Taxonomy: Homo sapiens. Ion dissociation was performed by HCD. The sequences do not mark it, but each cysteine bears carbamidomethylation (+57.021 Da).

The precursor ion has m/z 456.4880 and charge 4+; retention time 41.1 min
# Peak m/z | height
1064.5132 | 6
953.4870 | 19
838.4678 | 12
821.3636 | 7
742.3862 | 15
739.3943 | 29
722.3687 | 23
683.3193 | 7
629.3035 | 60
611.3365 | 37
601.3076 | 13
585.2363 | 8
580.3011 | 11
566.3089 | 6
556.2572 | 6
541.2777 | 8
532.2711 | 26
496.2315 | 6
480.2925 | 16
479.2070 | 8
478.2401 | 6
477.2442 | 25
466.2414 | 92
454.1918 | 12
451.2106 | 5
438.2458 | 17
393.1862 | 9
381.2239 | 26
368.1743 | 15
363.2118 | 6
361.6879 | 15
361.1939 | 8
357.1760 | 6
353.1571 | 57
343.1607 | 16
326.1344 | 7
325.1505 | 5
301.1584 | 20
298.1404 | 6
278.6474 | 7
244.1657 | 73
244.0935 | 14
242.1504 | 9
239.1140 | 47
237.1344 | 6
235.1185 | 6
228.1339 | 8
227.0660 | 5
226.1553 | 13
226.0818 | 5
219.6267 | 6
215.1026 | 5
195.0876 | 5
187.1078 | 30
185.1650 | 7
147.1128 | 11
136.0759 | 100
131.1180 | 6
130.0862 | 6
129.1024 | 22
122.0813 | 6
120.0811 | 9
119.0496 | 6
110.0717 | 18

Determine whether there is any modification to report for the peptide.
Negative.

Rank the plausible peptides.
THNIYLQDVQMVHPK
Confidence: 0.99

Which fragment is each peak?
y1 +K 147.1128
y2 +P 244.1657
y3 +H 381.2239
y4 +V 480.2925
y5 +M 611.3365
y6 +Q 739.3943
y7 +V 838.4678
y8 +D 953.4870
y8++ 477.2442
y9++ +Q 541.2777
b2 +TH 239.1140
b3 +N 353.1571
b4 +I 466.2414
b5 +Y 629.3035
b6 +L 742.3862
y1-H2O 129.1024
y1-NH3 130.0862
y2-H2O 226.1553
y3-H2O 363.2118
y6-NH3 722.3687
y6-NH3++ 361.6879
y9-NH3 1064.5132
y9-H2O++ 532.2711
a4 438.2458
a5 601.3076
int(DV-CO) 187.1078
int(DV) 215.1026
int(NI) 228.1339
int(HP) 235.1185
int(VH) 237.1344
int(LQ) 242.1504
int(QD) 244.0935
int(QDV) 343.1607
int(LQD) 357.1760
int(MVH) 368.1743
int(QMVH) 496.2315
Imm-H 110.0717
Imm-Y 136.0759